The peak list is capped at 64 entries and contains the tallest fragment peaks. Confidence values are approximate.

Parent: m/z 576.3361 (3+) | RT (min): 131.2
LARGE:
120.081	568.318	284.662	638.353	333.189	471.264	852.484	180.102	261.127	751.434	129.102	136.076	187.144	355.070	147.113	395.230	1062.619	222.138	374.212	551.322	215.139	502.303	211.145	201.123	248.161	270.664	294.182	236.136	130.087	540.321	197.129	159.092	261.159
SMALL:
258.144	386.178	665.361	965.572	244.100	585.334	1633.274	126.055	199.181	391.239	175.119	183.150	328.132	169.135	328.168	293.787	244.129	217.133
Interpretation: LM[Oxidation]LPPPPLTISGVFTK
How sure: 0.99
Modified residues: oxidation on M2
Monoisotopic mass: 1725.9739 Da
Mass error: +7.3 ppm
Matched intensity: 62%
Backbone bonds with an ion: 13 of 15
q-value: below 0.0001
Protein: DNA ligase 1 (Lig1, P37913)
Observed mass: 1725.986 Da
Stretches of unproven order: L1-M2, G12-V13
Annotation: F immonium (120.081) | y1-H2O+ (129.102) | y1-NH3+ (130.087) | y1+ (147.113) | int(LP-CO) (183.150) | int(LT-CO) (187.144) | b2-CH4SO+ (197.129) | int(IS) (201.123) | int(LP) (211.145) | int(LT) (215.139) | int(SGV) (244.129) | y2+ (248.161) | int(ISG) (258.144) | b2+ (261.127) | b3+ (374.212) | y3+ (395.230) | b4+ (471.264) | int(PPPPL) (502.303) | a5+ (540.321) | y5+ (551.322) | b5+ (568.318) | y6+ (638.353) | y7+ (751.434) | y8+ (852.484) | y9+ (965.572) | y10+ (1062.619)

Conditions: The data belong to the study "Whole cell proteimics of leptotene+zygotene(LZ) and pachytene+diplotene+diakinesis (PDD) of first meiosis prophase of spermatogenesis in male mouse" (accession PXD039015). The specimen is from Mus musculus. Enzymatic digestion was performed using trypsin. Instrument: Q Exactive Plus (fragmentation by HCD).